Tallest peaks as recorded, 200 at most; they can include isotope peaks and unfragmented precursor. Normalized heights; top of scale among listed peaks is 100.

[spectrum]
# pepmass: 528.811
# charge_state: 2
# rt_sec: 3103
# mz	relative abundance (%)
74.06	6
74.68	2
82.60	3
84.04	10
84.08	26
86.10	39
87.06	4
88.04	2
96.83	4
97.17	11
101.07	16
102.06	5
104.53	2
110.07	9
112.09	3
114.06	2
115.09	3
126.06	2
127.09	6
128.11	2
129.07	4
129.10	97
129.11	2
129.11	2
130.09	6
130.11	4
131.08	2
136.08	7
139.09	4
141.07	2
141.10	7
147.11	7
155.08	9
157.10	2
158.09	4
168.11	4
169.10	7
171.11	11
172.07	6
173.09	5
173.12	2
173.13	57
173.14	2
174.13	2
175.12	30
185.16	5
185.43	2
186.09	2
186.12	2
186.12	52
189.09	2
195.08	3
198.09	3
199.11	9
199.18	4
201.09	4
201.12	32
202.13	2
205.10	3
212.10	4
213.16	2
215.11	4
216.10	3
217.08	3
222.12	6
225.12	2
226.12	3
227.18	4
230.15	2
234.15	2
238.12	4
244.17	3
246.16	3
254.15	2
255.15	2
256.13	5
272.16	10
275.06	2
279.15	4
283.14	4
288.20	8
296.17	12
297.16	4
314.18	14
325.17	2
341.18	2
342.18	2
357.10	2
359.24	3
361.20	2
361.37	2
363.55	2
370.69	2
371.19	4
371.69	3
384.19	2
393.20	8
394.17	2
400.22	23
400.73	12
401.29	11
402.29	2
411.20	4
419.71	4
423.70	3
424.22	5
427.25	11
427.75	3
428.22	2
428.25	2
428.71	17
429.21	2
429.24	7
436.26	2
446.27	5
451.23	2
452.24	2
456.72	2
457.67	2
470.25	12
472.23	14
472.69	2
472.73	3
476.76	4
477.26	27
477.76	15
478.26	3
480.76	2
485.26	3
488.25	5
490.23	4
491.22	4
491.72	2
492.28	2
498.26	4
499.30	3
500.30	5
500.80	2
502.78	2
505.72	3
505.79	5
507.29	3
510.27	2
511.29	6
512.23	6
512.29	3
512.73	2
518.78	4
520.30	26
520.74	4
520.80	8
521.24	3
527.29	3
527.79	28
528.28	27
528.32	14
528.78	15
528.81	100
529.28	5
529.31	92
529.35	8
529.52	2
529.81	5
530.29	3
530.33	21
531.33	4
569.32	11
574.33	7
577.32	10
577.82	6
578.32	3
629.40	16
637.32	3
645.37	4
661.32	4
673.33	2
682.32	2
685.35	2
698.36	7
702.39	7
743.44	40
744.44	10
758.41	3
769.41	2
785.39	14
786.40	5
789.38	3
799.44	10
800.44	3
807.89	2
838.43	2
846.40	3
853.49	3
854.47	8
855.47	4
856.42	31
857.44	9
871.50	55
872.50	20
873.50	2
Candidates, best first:
  GKQNVEILR [firm]
PTMs: none; Chemical formula: C45H81N15O14; Intensity explained: 40%; Backbone bonds with an ion: 7 of 8; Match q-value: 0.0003; Residues the ladder does not order: V5-E6
Peak assignments: 175.12: y_1 | 288.20: y_2 | 401.29: y_3 | 629.40: y_5 | 743.44: y_6 | 871.50: y_7 | 436.26: y_7 2+ | 500.30: y_8 2+ | 186.12: b_2 | 314.18: b_3 | 428.22: b_4 | 158.09: y_1-NH3 | 853.49: y_7-H2O | 854.47: y_7-NH3 | 427.25: y_7-H2O 2+ | 168.11: b_2-H2O | 169.10: b_2-NH3 | 296.17: b_3-H2O | 297.16: b_3-NH3 | 411.20: b_4-NH3 | 510.27: b_5-NH3 | 255.15: b_5-H2O 2+ | 520.30: prec-NH3 2+ | 528.81: prec 2+ | 342.18: int QNV | 84.04: imm E-H2O | 84.08: imm K-NH3 | 86.10: imm L/I | 87.06: imm N | 101.07: imm Q | 102.06: imm E | 112.09: imm R-NH3 | 402.29: y_3 isotope | 500.80: y_8 2+ isotope | 520.80: prec-NH3 2+ isotope | 529.31: prec 2+ isotope | 529.81: prec 2+ 2nd isotope | 744.44: y_6 isotope | 855.47: y_7-NH3 isotope | 872.50: y_7 isotope | 873.50: y_7 2nd isotope
Apparently also in the isolation window: TPGPGAQSALR [z=2] - 199.11: b_2 | 256.13: b_3 | 359.24: y_3 | 446.27: y_4 | 574.33: y_5 | 645.37: y_6 | 702.39: y_7 | 799.44: y_8

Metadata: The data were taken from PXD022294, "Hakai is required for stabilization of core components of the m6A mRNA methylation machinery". The sample was taken from Drosophila melanogaster. Sample conditions: strain: S2R+; material: cells; genotype: control knockdown (lacZ dsRNA). Digestion: trypsin. Fragmentation by HCD; spectra measured on Q Exactive Plus.